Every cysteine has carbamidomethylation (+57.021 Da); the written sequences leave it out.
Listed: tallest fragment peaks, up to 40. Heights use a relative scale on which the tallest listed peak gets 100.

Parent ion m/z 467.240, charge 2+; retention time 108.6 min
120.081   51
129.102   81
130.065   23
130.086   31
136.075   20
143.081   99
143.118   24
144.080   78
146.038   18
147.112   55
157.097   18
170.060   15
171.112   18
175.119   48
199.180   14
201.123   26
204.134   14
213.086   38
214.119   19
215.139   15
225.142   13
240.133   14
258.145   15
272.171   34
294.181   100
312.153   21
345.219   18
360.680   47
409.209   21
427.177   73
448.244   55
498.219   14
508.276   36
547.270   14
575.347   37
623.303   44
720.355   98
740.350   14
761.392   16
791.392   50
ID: [Carbamyl]-VAPDVDFK
Reliability: probable
Mods: carbamylation on the N-terminus
Chemical formula: C42H64N10O14
Theoretical neutral mass: 932.4603 Da
Share of listed intensity explained: 55%
From protein: Aminoacylase-1 (ACY1, Q03154)
Protein positions: 277-284
Protein's organism: Homo sapiens
Residues whose order the peaks leave open: none
Fragment matches:
  120.081 immonium F
  129.102 y1-18
  130.086 y1-17
  143.081 b1
  147.112 y1
  213.086 int(PD)
  214.119 b2
  294.181 y2
  312.153 y5^2+
  360.680 y6^2+
  409.209 y3
  508.276 y4
  623.303 y5
  720.355 y6
  791.392 y7

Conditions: Species sampled: Homo sapiens. Sample conditions: run type: fraction series; strain: HEK293; material: cells; dose: 250 µg peptide; fraction: 01. Cleaved with trypsin. Fragmentation was done with HCD.